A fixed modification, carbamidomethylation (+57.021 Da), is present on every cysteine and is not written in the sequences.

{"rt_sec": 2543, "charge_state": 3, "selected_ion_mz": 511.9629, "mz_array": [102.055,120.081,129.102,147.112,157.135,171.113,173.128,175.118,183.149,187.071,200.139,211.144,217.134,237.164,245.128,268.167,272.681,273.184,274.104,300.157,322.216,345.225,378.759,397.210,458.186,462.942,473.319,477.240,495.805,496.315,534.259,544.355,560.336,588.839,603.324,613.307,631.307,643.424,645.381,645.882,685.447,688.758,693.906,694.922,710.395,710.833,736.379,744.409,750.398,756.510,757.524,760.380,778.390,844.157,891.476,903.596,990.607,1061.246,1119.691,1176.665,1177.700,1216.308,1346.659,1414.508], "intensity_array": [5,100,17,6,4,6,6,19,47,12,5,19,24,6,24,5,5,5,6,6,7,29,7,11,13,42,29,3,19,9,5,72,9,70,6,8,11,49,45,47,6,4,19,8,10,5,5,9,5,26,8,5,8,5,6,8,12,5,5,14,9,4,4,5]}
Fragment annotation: 175.12 = y1 +R; 345.23 = y3 +GI; 473.32 = y4 +K; 237.16 = y4^2; 544.36 = y5 +A; 272.68 = y5^2; 643.42 = y6 +V; 322.22 = y6^2; 756.51 = y7 +L; 378.76 = y7^2; 990.61 = y9 +SF; 495.81 = y9^2; 560.34 = y10^2 +E; 1176.67 = y11 +G; 588.84 = y11^2; 645.38 = y12^2 +L; 693.91 = y13^2 +P; 462.94 = y13^3; 245.13 = b2 +FP; 631.31 = b6; 217.13 = a2; 171.11 = internal LG; 183.15 = internal PL-CO; 187.07 = internal GE; 200.14 = internal AK; 211.14 = internal PL; 268.17 = internal PLG; 274.10 = internal GES; 300.16 = internal LGE; 397.21 = internal PLGE; 102.06 = imm(E); 120.08 = imm(F); 645.88 = y12^2 13C
Best candidate: FPLGESFLVAKGIR, confident, 99%
Mods: none | Formula: C73H116N18O18 | Error: -3.0 ppm | Explained intensity: 80% | Cleavages seen: 12 of 13 | Protein's organism: Homo sapiens

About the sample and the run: organism=Homo sapiens. The peptides result from digestion with trypsin. Method used for fragmentation: HCD.